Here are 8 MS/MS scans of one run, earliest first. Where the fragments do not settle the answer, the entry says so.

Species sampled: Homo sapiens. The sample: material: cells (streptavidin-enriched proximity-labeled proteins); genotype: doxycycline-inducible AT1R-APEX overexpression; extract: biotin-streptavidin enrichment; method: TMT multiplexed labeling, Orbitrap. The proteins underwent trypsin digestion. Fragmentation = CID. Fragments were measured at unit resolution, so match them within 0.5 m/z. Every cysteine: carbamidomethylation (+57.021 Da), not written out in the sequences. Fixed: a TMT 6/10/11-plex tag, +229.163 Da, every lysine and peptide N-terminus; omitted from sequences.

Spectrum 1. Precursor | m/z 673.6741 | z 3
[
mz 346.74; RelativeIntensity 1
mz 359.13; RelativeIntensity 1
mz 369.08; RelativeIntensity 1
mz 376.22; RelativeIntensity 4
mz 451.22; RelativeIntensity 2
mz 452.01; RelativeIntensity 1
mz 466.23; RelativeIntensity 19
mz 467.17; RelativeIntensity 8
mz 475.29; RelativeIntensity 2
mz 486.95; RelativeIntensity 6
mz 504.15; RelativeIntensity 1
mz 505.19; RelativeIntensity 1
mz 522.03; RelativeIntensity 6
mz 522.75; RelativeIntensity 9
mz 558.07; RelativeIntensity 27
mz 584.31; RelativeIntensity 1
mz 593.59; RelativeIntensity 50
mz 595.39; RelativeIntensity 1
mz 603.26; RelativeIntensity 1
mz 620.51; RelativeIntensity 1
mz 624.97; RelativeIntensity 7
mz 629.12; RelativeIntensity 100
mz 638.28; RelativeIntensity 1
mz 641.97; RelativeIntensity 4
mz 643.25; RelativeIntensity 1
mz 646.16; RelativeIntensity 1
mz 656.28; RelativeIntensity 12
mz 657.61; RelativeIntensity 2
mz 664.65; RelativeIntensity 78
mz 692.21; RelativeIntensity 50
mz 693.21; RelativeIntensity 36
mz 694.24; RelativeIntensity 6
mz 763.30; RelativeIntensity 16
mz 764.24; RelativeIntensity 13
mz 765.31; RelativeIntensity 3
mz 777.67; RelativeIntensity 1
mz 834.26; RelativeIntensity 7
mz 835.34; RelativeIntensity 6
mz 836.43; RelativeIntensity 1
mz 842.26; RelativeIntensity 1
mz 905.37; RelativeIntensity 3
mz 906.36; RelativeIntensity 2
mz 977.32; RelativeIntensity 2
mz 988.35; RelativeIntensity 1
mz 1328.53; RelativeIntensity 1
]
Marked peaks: y4 (466.23) | y6 (692.21) | y7 (763.30) | y8 (834.26) | y9 (905.37) | b10 2+ (522.75) | b11 2+ (558.07) | b12 2+ (593.59) | b13 2+ (629.12) | b14 2+ (664.65) | y4 iso1 (467.17) | y9 iso1 (906.36)
Proposed peptide: GDN(deam)QAGGAAAAAAAPEPPPR (0.60); alternatively GDNQ(deam)AGGAAAAAAAPEPPPR (0.20)

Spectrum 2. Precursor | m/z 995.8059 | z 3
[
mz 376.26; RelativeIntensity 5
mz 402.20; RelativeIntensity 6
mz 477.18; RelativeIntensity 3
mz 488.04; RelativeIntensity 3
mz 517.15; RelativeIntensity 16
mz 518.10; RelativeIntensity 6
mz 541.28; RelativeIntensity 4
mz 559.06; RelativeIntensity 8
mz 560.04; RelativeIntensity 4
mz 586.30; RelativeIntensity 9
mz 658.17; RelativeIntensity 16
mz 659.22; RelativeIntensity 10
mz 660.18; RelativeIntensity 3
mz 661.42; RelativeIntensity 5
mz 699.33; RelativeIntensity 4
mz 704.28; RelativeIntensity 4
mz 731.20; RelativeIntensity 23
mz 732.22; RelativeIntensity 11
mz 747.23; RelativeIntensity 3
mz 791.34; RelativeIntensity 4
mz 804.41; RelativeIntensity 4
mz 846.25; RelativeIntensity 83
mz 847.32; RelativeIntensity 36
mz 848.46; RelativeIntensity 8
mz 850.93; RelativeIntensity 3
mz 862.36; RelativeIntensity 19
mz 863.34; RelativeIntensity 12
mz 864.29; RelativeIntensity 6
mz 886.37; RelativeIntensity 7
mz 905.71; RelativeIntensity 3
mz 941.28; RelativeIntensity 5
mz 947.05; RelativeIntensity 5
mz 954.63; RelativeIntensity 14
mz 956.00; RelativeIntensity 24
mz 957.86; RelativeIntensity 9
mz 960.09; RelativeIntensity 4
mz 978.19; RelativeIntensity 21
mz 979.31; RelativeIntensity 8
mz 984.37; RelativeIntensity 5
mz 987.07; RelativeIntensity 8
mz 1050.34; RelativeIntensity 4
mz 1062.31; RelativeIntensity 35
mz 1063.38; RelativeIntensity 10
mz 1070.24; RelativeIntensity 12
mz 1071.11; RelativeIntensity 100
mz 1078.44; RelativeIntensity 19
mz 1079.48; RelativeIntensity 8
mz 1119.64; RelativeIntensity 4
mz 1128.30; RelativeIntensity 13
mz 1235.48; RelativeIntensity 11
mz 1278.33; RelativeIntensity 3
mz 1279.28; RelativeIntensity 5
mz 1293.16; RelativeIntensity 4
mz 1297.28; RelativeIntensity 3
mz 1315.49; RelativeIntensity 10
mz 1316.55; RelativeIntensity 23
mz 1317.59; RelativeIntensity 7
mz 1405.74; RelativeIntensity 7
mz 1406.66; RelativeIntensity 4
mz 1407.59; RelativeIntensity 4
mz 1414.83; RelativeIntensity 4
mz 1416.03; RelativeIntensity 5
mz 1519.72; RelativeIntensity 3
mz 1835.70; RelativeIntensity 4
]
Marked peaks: y1 (376.26) | y2 (477.18) | y5 (704.28) | y6 (791.34) | y7 (862.36) | y9 (1078.44) | y17 2+ (957.86) | y19 2+ (1070.24) | y20 2+ (1128.30) | y22 2+ (1235.48) | b2 (402.20) | b3 (517.15) | b5 (731.20) | b6 (846.25) | b10 2+ (658.17) | b16 2+ (954.63) | b18 2+ (1062.31) | b3 iso1 (518.10) | b5 iso1 (732.22) | b6 iso1 (847.32) | y7 iso1 (863.34) | y9 iso1 (1079.48)
Proposed peptide: GDDVDDPENQNSALADTDASGGLTK and a sodium ion in place of a proton (+21.982 Da), position not fixed by the fragments (0.40)

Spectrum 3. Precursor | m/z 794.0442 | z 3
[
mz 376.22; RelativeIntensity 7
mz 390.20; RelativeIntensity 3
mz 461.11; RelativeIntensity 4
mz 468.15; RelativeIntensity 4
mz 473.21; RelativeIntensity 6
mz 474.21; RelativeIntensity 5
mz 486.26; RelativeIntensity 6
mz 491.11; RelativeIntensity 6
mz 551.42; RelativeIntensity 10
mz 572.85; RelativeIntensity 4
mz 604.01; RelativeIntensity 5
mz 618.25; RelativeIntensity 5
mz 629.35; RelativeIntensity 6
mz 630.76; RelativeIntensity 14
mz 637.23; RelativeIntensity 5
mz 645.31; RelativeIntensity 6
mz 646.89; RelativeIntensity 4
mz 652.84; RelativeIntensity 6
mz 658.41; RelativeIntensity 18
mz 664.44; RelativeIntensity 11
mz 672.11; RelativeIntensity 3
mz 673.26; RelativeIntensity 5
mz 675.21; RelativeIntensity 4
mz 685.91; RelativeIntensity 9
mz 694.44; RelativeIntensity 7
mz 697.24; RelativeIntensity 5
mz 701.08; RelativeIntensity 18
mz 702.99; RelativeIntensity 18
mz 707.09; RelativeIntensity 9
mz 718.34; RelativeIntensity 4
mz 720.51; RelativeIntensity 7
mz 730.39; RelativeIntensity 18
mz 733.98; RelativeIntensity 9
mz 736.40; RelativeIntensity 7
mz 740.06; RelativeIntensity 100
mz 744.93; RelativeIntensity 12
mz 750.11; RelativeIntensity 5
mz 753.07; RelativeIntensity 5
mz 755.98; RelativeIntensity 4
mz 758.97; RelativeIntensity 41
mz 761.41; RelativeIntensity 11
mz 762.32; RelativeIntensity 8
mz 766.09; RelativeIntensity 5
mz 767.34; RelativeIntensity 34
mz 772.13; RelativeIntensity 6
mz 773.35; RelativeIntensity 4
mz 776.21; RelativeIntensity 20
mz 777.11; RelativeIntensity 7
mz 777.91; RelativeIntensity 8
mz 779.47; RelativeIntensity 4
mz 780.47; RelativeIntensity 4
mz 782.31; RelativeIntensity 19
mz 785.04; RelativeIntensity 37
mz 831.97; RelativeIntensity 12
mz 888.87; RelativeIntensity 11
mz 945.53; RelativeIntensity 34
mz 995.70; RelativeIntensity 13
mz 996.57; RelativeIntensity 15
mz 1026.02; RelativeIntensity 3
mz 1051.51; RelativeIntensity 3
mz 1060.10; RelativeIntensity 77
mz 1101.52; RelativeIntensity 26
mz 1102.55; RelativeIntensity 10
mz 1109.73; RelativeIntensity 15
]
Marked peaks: y4 (390.20) | y5 (491.11) | y7 (718.34) | b4 (673.26) | b10 2+ (702.99) | b11 2+ (767.34) | b12 2+ (831.97) | b13 2+ (888.87) | b14 2+ (945.53) | b16 2+ (1060.10) | b17 2+ (1109.73) | y5-H2O (473.21)
Proposed peptide: ITNDAREDEMEENLTQVGS (0.99)

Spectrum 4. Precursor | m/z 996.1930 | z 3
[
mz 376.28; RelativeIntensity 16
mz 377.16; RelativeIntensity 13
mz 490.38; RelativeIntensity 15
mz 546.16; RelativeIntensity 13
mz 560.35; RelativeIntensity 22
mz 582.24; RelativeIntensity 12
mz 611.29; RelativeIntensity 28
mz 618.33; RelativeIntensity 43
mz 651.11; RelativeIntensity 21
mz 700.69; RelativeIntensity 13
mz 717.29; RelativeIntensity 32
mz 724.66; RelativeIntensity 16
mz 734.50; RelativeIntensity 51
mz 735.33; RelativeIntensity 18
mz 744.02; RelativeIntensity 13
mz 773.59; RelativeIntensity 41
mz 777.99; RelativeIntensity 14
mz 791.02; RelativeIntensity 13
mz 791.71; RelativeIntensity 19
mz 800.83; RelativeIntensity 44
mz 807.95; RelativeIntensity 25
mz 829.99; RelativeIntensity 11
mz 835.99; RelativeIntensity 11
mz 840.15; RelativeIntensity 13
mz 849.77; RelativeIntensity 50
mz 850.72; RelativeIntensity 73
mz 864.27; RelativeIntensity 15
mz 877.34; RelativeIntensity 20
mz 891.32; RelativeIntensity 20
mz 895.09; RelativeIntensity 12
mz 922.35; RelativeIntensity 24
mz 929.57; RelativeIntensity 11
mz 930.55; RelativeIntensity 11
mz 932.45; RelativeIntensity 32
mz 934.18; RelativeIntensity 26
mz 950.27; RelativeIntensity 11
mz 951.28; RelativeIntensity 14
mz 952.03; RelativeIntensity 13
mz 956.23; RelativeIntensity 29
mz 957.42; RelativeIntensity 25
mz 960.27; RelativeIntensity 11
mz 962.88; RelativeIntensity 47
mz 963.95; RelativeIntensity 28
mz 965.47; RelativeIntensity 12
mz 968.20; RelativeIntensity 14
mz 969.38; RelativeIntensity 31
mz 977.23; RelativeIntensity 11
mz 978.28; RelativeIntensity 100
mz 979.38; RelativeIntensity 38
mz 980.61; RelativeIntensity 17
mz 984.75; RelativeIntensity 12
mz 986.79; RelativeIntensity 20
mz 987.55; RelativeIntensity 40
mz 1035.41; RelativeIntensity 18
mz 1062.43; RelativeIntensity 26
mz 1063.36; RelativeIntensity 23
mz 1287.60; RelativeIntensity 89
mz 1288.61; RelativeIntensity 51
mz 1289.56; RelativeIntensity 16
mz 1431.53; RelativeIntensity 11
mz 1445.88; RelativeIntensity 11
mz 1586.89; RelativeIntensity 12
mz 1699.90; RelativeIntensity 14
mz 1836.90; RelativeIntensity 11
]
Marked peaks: y1 (376.28) | y7 (965.47) | y8 (1062.43) | y10 (1287.60) | y13 (1586.89) | b7 2+ (582.24) | b8 2+ (651.11) | b9 2+ (700.69) | b10 2+ (744.02) | b11 2+ (800.83) | b12 2+ (849.77) | b14 2+ (962.88) | b3-H2O (611.29) | y10 iso1 (1288.61)
Proposed peptide: RENFCNIHVSLVPQPSSTGEQK isolated at M+1 (0.95)

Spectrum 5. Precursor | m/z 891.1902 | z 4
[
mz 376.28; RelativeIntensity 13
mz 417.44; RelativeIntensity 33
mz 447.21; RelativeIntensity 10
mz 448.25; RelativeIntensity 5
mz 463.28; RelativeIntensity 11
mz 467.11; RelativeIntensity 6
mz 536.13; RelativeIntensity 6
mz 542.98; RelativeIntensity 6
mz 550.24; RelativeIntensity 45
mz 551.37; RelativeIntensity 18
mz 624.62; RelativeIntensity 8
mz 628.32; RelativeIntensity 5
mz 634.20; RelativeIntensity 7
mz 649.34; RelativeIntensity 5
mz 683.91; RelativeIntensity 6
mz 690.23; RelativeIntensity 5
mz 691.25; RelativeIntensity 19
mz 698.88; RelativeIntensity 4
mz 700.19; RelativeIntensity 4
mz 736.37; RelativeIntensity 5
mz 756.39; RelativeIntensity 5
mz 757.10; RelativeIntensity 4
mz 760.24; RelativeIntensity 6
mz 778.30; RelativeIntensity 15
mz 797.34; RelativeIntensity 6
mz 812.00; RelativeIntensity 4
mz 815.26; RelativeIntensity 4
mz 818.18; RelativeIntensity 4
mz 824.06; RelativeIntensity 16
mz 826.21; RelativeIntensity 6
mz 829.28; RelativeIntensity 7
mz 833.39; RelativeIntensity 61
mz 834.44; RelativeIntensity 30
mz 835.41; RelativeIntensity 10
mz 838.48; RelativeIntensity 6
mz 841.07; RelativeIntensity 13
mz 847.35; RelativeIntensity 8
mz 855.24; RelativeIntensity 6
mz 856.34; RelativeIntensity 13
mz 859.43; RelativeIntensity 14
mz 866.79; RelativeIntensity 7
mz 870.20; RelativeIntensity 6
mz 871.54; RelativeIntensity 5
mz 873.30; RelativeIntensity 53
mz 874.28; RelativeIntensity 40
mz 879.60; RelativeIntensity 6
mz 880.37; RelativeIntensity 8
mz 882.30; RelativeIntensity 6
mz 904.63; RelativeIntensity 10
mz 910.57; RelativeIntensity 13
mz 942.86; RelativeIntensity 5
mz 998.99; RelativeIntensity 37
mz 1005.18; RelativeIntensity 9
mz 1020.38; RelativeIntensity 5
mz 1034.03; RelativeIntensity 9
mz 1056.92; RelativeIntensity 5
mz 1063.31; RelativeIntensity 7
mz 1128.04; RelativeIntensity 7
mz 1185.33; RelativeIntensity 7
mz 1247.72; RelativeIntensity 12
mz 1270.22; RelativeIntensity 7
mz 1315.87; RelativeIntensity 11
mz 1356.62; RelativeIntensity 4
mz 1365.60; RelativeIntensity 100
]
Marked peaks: y1 (376.28) | y2 (463.28) | y3 (550.24) | y4 (649.34) | y5 (736.37) | y6 (833.39) | y6 2+ (417.44) | b5 (873.30) | b5-NH3 (856.34) | y3 iso1 (551.37) | y6 iso1 (834.44)
Proposed peptide: VTEWQQTYTYDSGIHSGANTCVPSVSSK isolated at M+1 (0.80)

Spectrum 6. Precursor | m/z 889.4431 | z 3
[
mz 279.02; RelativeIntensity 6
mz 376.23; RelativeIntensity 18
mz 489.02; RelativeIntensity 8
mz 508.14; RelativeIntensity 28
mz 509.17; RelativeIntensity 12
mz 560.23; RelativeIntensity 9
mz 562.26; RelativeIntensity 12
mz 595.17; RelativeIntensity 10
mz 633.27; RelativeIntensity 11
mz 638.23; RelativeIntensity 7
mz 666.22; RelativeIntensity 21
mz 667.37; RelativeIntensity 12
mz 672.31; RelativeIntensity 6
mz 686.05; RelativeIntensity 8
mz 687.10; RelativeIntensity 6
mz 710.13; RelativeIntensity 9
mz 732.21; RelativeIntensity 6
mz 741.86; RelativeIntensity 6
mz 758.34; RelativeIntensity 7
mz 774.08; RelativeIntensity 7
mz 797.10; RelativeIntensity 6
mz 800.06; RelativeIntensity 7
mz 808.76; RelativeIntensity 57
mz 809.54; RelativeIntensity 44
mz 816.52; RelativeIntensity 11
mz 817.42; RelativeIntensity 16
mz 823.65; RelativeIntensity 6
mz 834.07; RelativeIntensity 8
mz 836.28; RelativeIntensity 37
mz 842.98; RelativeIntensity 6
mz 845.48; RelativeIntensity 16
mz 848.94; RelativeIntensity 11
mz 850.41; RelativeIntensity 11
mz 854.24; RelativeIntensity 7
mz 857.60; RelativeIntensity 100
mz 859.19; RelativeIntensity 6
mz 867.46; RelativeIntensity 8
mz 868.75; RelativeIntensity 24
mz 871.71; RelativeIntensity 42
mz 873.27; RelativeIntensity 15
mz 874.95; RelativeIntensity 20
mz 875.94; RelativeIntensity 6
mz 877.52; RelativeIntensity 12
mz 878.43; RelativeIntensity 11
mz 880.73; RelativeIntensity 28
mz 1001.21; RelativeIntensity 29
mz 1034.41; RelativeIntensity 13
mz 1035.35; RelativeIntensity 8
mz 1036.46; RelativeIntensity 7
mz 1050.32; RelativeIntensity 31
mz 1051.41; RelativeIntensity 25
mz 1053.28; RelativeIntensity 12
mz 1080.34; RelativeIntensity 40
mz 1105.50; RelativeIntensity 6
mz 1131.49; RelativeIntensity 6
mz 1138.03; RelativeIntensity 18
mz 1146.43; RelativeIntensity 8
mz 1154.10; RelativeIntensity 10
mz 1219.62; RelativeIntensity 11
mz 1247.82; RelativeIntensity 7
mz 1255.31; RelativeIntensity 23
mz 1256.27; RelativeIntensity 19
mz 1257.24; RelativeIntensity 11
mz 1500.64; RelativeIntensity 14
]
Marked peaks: -
Proposed peptide: unidentified

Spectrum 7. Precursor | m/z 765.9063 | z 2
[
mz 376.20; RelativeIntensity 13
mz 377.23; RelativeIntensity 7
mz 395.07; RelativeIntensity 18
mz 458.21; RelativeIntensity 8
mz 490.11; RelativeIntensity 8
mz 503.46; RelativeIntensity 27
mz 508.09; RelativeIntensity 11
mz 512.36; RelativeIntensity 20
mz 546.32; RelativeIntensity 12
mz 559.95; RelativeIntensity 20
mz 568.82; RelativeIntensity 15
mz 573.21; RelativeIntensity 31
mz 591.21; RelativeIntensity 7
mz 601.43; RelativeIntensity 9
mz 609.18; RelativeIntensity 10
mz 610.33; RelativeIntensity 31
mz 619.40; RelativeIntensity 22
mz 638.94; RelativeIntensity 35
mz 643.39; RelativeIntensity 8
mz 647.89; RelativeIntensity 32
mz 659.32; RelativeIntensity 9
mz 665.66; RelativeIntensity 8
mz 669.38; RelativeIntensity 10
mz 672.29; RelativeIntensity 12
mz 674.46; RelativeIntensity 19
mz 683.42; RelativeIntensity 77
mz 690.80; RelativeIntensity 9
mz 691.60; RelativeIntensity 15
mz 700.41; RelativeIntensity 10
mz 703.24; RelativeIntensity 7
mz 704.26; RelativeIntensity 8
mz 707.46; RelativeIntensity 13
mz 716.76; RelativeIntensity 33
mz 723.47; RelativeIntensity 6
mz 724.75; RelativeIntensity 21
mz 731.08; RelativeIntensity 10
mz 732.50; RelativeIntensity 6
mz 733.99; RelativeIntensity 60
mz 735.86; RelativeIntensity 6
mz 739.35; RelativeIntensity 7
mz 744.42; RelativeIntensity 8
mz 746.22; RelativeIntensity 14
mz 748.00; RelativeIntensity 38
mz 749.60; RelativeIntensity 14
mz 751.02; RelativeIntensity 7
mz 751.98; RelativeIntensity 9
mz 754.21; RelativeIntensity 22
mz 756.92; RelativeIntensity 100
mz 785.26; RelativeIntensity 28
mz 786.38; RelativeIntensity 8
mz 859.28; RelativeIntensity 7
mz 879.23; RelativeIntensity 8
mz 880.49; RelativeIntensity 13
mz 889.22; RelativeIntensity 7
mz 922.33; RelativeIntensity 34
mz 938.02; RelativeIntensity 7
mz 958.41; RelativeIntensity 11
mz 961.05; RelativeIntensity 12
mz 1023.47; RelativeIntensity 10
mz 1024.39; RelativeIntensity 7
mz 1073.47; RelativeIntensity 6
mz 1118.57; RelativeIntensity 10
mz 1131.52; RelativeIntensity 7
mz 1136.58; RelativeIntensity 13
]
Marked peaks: y4 (395.07) | y5 (508.09) | y6 (609.18) | y7 (746.22) | y8 (859.28) | y9 (958.41) | y10 (1073.47) | b2 (458.21) | b3 (573.21) | b4 (672.29) | b5 (785.26) | b6 (922.33) | b7 (1023.47) | b7 2+ (512.36) | b8 (1136.58) | b8 2+ (568.82) | b9 2+ (619.40) | b10 2+ (647.89) | b11 2+ (683.42) | y5-H2O (490.11) | y6-H2O (591.21) | b8-H2O (1118.57) | parent-H2O 2+ (756.92) | b5 iso1 (786.38) | b7 iso1 (1024.39)
Proposed peptide: IDDVLHTLTGAM(ox) (0.99)

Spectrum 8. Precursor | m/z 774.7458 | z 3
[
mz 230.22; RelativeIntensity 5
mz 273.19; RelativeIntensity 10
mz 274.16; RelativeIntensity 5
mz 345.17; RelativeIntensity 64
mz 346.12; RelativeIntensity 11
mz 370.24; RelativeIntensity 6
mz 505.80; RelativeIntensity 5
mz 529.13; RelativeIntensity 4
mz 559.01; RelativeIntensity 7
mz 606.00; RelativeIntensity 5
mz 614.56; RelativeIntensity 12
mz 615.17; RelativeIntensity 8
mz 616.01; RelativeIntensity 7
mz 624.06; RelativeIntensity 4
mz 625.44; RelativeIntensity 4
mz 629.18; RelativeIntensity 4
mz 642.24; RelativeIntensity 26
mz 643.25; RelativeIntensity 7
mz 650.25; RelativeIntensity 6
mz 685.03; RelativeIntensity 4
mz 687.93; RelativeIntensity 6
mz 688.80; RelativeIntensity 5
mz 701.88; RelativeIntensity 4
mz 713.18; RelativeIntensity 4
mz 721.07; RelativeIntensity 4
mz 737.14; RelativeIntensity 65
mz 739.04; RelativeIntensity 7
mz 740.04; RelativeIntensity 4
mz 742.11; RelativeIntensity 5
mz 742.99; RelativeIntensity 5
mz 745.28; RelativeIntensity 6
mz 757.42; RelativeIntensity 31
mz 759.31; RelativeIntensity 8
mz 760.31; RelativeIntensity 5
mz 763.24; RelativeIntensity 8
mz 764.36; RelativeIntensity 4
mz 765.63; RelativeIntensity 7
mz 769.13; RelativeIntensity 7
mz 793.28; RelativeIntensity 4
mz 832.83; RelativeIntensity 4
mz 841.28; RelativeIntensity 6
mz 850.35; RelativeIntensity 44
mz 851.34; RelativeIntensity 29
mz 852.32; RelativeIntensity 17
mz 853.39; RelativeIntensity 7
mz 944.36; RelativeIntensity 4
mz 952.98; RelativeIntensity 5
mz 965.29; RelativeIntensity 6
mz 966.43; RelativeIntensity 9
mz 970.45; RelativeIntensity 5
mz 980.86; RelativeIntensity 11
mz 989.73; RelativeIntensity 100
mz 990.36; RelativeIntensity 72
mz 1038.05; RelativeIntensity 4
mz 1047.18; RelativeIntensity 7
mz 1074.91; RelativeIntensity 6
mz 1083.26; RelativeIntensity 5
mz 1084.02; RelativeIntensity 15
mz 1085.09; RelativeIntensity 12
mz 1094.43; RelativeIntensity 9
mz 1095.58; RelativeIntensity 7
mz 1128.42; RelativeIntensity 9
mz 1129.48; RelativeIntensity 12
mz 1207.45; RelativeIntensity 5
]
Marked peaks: -
Proposed peptide: no confident match